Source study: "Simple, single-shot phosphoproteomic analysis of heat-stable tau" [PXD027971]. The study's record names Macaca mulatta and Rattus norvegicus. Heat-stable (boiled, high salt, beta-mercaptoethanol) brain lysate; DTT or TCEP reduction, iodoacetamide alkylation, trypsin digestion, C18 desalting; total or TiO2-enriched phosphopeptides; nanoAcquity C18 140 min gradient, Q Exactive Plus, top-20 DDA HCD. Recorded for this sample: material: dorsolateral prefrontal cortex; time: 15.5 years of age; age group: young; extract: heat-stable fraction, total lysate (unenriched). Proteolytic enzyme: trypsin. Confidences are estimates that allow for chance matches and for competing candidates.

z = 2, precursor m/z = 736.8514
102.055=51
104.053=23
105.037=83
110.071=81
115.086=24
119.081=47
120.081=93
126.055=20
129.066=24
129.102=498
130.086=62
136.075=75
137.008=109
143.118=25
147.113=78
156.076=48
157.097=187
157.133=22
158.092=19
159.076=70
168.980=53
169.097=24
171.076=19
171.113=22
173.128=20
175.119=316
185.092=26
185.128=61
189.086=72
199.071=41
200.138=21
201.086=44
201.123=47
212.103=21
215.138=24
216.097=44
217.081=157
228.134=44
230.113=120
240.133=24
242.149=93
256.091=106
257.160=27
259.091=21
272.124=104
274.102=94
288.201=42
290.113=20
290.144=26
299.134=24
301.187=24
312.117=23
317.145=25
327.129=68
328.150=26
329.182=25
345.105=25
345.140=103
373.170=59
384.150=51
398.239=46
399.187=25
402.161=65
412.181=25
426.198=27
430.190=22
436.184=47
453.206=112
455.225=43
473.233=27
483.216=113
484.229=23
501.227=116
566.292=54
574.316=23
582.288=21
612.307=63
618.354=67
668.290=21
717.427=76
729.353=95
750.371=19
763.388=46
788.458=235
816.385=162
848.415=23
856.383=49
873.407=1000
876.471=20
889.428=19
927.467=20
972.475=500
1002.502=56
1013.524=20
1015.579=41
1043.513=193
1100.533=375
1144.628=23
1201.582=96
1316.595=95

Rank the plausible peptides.
GVN[Deamidated]TGAVGSYIYDR, probability 99%

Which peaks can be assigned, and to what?
129.066	internal GA
129.102	a2
136.075	imm(Y)
143.118	internal AV-CO
157.097	b2
158.092	y1-NH3
159.076	internal TG
171.113	internal AV
175.119	y1
189.086	internal N[Deamidated]T-CO
199.071	internal N[Deamidated]T-H2O
212.103	internal TGA-H2O
217.081	internal N[Deamidated]T
228.134	internal GAV
230.113	internal TGA
256.091	internal N[Deamidated]TG-H2O
272.124	b3
274.102	internal N[Deamidated]TG
290.144	y2
329.182	internal TGAV
345.140	internal N[Deamidated]TGA
373.170	b4
412.181	b5-H2O
430.190	b5
436.184	y3-NH3
453.206	y3
473.233	a6
483.216	b6-H2O
501.227	b6
566.292	y4
582.288	b7-H2O
729.353	y5
816.385	y6
856.383	y7-NH3
873.407	y7
972.475	y8
1043.513	y9
1100.533	y10
1201.582	y11
1316.595	y12

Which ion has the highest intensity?
Ion y7 is the peak at m/z 873.407: the last 7 residues (GSYIYDR), charge 1+.

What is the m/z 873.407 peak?
m/z 873.407, ion y7, the last 7 residues (GSYIYDR), charge 1+.